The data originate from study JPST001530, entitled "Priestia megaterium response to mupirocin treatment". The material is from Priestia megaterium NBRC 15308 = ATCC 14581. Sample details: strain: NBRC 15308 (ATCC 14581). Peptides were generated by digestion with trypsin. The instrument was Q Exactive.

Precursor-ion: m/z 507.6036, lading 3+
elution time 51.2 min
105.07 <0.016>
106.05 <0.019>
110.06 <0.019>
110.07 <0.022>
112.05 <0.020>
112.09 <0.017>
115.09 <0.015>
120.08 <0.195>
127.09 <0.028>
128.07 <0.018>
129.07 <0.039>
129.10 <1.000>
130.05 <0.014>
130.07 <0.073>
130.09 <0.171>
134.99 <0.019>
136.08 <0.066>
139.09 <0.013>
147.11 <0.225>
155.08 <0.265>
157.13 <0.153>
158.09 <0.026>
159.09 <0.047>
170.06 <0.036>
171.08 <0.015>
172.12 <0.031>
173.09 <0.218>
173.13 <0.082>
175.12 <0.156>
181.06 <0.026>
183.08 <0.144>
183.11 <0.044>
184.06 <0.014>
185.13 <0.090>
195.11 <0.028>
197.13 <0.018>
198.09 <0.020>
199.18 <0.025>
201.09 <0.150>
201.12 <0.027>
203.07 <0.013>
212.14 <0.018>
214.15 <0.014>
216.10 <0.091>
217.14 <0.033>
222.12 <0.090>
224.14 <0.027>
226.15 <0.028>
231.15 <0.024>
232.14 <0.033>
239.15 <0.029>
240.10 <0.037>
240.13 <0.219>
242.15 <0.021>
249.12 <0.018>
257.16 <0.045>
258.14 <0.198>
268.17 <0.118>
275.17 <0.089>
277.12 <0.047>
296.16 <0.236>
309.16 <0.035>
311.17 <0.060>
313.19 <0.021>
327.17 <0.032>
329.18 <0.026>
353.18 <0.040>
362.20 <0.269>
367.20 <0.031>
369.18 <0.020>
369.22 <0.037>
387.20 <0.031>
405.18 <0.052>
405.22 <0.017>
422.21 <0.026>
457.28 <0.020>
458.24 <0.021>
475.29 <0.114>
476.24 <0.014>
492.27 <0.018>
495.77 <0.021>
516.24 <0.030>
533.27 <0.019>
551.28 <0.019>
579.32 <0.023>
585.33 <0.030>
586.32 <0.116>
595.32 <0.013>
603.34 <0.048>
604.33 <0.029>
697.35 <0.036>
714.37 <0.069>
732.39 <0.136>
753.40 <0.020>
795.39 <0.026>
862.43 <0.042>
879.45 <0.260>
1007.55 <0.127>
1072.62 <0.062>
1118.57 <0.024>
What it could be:
- EALAEKFEQLSQK: confident
Elemental formula: C67H109N17O23 | Backbone bonds with an ion: 9 of 12 | Protein match: Phosphopantetheine adenylyltransferase (coaD, A0A0B6A5E7) | Species: Priestia megaterium | Order not shown by the fragments: E1-A2, L3-E5
Matched peaks: F immonium (120.08), y1-H2O (129.10), y1-NH3 (130.09), y1 (147.11), internal-AL-CO (157.13), a2 (173.09), internal-LS-CO (173.13), b2-H2O (183.08), internal-LS-H2O (183.11), internal-AL (185.13), internal-SQ-H2O (198.09), b2 (201.09), internal-LS (201.12), internal-QL-CO (214.15), internal-SQ (216.10), internal-QL (242.15), internal-FE-CO (249.12), y2-H2O (257.16), y2-NH3 (258.14), y2 (275.17), internal-FE (277.12), b3-H2O (296.16), internal-AEK-H2O (311.17), internal-AEK (329.18), y3 (362.20), b4-H2O (367.20), internal-FEQ (405.18), y4-H2O (457.28), y4 (475.29), y8-NH3²⁺ (495.77), internal-KFEQ (533.27), y5-H2O (585.33), y5-NH3 (586.32), y5 (603.34), y6-H2O (714.37), y6 (732.39), y7-NH3 (862.43), y7 (879.45), y8 (1007.55), y9-H2O (1118.57)